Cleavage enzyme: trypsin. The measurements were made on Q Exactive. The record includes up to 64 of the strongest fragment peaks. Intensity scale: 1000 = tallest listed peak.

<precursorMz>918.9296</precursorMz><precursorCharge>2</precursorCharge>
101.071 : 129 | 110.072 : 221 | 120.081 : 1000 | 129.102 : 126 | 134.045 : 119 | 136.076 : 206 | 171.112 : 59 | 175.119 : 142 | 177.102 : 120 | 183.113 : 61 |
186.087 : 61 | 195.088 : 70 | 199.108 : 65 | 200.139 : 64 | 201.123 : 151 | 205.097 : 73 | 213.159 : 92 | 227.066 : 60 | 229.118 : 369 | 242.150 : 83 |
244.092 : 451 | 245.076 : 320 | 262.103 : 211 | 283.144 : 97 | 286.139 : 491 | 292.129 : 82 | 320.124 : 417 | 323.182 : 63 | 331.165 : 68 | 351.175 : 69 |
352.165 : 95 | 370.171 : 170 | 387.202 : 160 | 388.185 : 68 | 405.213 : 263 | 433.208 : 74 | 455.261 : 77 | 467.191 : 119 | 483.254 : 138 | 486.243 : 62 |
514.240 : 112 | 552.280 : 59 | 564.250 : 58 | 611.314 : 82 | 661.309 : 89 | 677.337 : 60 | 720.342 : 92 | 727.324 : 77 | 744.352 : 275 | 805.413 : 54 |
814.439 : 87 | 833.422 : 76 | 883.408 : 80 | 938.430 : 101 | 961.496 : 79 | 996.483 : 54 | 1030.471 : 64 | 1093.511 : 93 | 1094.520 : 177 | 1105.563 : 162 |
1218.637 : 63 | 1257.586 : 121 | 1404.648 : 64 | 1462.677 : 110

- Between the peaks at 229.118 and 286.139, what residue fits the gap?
  The gap equals 57.021 and corresponds to glycine (G), which has a residue mass of 57.021.

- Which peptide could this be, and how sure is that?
  IDGFFYGVGHPSANIQD
How sure: very high

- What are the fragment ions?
  y1 (134.045), y2 (262.103), y7 (744.352), y9 (938.430), y11 (1094.520), y12 (1257.586), y13 (1404.648), b2 (229.118), b3 (286.139), b4 (433.208), b10 (1093.511), b14 (1462.677), y2-H2O (244.092), y2-NH3 (245.076), y7-NH3 (727.324), a2 (201.123), a4 (405.213), int GF-CO (177.102), int AN (186.087), int GH (195.088), int GF (205.097), int IQ (242.150), int DGF (320.124), int GVGH (351.175), int GFF (352.165), int PSAN (370.171), int DGFF (467.191), int PSANI (483.254), int PSANIQ (611.314), imm Q (101.071), imm H (110.072), imm F (120.081), imm Y (136.076)

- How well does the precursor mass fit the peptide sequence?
  Taking 918.9312 as the calculated m/z, the error equals -1.7 ppm.

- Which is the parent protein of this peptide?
  TRAP transporter solute receptor, TAXI family (L490_3055, A0ABR4RBG6), residues 202 to 218.